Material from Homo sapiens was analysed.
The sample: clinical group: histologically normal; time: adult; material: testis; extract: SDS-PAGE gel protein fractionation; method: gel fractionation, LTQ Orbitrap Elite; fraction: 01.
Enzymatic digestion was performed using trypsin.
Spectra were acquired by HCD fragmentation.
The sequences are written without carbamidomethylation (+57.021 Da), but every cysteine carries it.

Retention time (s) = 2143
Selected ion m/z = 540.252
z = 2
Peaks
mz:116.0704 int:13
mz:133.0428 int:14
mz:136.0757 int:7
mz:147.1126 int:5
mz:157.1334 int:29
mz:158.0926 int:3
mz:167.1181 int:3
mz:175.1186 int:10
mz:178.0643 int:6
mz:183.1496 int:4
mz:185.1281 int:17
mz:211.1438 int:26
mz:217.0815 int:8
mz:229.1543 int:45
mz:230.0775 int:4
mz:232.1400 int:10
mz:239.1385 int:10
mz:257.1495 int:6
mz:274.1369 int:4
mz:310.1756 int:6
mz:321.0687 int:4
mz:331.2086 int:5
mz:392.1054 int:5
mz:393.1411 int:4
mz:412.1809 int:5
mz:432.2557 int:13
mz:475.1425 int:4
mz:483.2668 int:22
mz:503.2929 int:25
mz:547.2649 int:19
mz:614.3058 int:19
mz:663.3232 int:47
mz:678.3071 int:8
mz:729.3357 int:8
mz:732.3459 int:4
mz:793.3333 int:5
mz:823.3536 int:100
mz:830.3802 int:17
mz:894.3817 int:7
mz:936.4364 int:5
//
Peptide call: (ac)-TLCCATVGR
Confidence: 99%
Modified residues: acetylation on the N-terminus | Elemental formula: C42H74N14O15S2 | Calculated monoisotopic mass: 1078.4900 Da | Intensity explained: 58% | Bond coverage: 8 of 8 | Species: Homo sapiens | Stretches of unproven order: none
Fragment annotation: y7+ = 823.3536, y6+ = 663.3232, a2+ = 229.1543, y5+ = 503.2929, Imm-C(cam) = 133.0428, y4+ = 432.2557, a1+ = 116.0704, y2+ = 232.1400, b2-H2O+ = 239.1385, y1+ = 175.1186, b2+ = 257.1495, y8+ = 936.4364, y3+ = 331.2086, y7++ = 412.1809, internal CCA = 392.1054, internal CC = 321.0687, y1-NH3+ = 158.0926